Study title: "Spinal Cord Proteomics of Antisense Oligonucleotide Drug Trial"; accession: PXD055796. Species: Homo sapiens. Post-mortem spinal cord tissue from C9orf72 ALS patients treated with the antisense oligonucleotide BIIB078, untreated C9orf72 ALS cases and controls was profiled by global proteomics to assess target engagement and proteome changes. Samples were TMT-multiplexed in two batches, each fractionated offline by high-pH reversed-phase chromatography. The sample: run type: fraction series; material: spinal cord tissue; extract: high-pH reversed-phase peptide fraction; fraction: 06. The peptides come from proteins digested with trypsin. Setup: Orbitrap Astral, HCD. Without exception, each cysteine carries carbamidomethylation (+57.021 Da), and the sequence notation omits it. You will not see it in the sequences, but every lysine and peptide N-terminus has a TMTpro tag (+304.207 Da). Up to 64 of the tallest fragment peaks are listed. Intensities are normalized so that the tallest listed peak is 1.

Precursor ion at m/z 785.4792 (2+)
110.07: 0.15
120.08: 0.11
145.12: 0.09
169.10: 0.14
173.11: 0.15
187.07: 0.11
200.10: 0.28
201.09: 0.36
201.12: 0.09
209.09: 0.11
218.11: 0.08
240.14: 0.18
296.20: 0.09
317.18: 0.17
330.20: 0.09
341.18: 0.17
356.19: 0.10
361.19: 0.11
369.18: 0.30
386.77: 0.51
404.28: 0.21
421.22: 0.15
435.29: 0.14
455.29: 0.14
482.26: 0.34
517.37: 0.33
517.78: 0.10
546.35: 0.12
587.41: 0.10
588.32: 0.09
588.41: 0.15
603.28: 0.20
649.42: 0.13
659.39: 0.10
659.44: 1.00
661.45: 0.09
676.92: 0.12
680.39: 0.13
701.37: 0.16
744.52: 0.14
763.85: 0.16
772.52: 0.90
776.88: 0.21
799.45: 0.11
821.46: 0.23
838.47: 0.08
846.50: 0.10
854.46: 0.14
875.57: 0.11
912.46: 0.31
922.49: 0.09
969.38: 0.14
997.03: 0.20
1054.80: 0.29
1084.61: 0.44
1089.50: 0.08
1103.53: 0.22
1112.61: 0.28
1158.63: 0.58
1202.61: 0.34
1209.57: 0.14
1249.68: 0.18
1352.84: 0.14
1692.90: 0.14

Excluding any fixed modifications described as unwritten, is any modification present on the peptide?
No, nothing to report.

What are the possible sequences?
VLAALPAAELVQA
Assignment confidence: 0.99

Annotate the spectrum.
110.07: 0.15 ?
120.08: 0.11 ?
145.12: 0.09 ?
169.10: 0.14 ?
173.11: 0.15 ?
187.07: 0.11 ?
200.10: 0.28 y2-H2O
201.09: 0.36 y2-NH3
201.12: 0.09 ?
209.09: 0.11 ?
218.11: 0.08 y2
240.14: 0.18 int(PAA)
296.20: 0.09 ?
317.18: 0.17 y3
330.20: 0.09 ?
341.18: 0.17 ?
356.19: 0.10 ?
361.19: 0.11 ?
369.18: 0.30 int(PAAE)
386.77: 0.51 ?
404.28: 0.21 b1
421.22: 0.15 ?
435.29: 0.14 ?
455.29: 0.14 ?
482.26: 0.34 int(PAAEL)
517.37: 0.33 b2
517.78: 0.10 ?
546.35: 0.12 ?
587.41: 0.10 ?
588.32: 0.09 ?
588.41: 0.15 b3
603.28: 0.20 ?
649.42: 0.13 ?
659.39: 0.10 ?
659.44: 1.00 b4
661.45: 0.09 ?
676.92: 0.12 ?
680.39: 0.13 ?
701.37: 0.16 ?
744.52: 0.14 a5
763.85: 0.16 ?
772.52: 0.90 b5
776.88: 0.21 ?
799.45: 0.11 ?
821.46: 0.23 ?
838.47: 0.08 ?
846.50: 0.10 ?
854.46: 0.14 ?
875.57: 0.11 ?
912.46: 0.31 ?
922.49: 0.09 ?
969.38: 0.14 ?
997.03: 0.20 ?
1054.80: 0.29 ?
1084.61: 0.44 ?
1089.50: 0.08 ?
1103.53: 0.22 ?
1112.61: 0.28 ?
1158.63: 0.58 ?
1202.61: 0.34 ?
1209.57: 0.14 ?
1249.68: 0.18 ?
1352.84: 0.14 b11
1692.90: 0.14 ?